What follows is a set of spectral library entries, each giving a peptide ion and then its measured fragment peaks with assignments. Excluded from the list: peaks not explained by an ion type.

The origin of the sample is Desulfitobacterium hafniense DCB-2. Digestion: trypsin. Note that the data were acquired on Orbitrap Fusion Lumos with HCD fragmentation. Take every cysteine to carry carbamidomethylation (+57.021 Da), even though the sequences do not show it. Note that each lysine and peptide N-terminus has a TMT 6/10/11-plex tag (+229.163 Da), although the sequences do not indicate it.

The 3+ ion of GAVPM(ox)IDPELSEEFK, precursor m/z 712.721
102.056 (1.9) [Imm-E] 120.082 (1.8) [Imm-F] 185.094 (2.6) [int. DP-28] 189.089 (2.0) [int. SE-28] 197.130 (1.5) [int. VP] 199.109 (16.0) [int. PE-28] 201.125 (1.6) [int. LS] 213.089 (3.3) [int. DP]
217.084 (2.8) [int. SE] 227.105 (28.2) [int. PE] 230.172 (17.6) [tag ion] 245.097 (11.8) [int. PM(ox)] 287.194 (3.7) [b1] 324.122 (1.4) [int. DPE-18] 330.237 (8.3) [a2] 340.190 (6.3) [int. PEL]
342.133 (5.3) [int. DPE] 346.128 (1.5) [int. SEE] 358.183 (2.2) [int. PM(ox)I] 358.232 (33.8) [b2] 376.157 (1.8) [int. M(ox)ID] 376.279 (22.9) [y1] 427.223 (1.8) [int. PELS] 429.306 (20.9) [a3]
457.301 (100.0) [b3] 473.210 (13.6) [int. PM(ox)ID] 523.349 (26.5) [y2] 554.355 (2.6) [b4] 634.381 (3.6) [y3-18] 637.393 (9.7) [b5-64] 652.393 (18.3) [y3] 701.391 (17.3) [b5]
750.477 (2.9) [b6-64] 763.425 (2.8) [y4-18] 781.436 (12.2) [y4] 786.481 (2.4) [a6] 814.476 (4.1) [b6] 850.458 (3.3) [y5-18] 865.505 (21.3) [b7-64] 868.468 (30.5) [y5]
929.504 (19.1) [b7] 963.544 (1.4) [y6-18] 981.553 (10.7) [y6] 1091.601 (1.8) [b9-64] 1092.593 (2.3) [y7-18] 1110.597 (3.3) [y7] 1155.601 (1.7) [b9] 1189.639 (1.4) [y8-18]
1207.650 (10.1) [y8]
Assignment confidence: very high, 99%

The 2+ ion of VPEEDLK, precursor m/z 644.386
230.172 (100.0) [tag ion] 301.246 (33.6) [a1] 329.241 (26.8) [b1] 356.148 (2.5) [int. PEE] 376.279 (16.3) [y1] 471.176 (6.4) [int. PEED] 489.364 (21.8) [y2] 604.392 (5.5) [y3]
733.436 (7.5) [y4] 799.410 (8.1) [b5] 862.479 (5.7) [y5] 959.532 (55.2) [y6]
Assignment confidence: very high, 99%

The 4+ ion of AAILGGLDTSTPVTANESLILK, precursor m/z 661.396
102.056 (6.8) [Imm-E] 169.135 (22.1) [int. PV-28] 171.114 (7.9) [int. LG] 197.130 (14.1) [int. PV] 217.084 (8.8) [int. DT] 229.120 (6.8) [int. LD] 230.172 (38.2) [tag ion] 244.095 (9.8) [int. NE]
280.168 (16.7) [int. TPV-18] 286.142 (7.7) [int. GLD] 298.179 (14.1) [int. TPV] 343.165 (8.2) [int. GGLD] 372.248 (20.7) [b2] 376.279 (83.5) [y1] 485.333 (54.1) [b3] 489.365 (100.0) [y2]
598.418 (30.5) [b4] 602.449 (56.3) [y3] 655.440 (26.8) [b5] 712.462 (70.1) [b6] 715.534 (13.0) [y4] 802.568 (13.6) [y5] 825.546 (15.2) [b7] 940.574 (28.8) [b8]
1041.622 (12.6) [b9] 1045.654 (8.1) [y7] 1116.692 (7.0) [y8] 1211.692 (7.1) [b11-18] 1217.743 (7.4) [y9] 1229.702 (7.1) [b11]
Assignment confidence: very high, 99%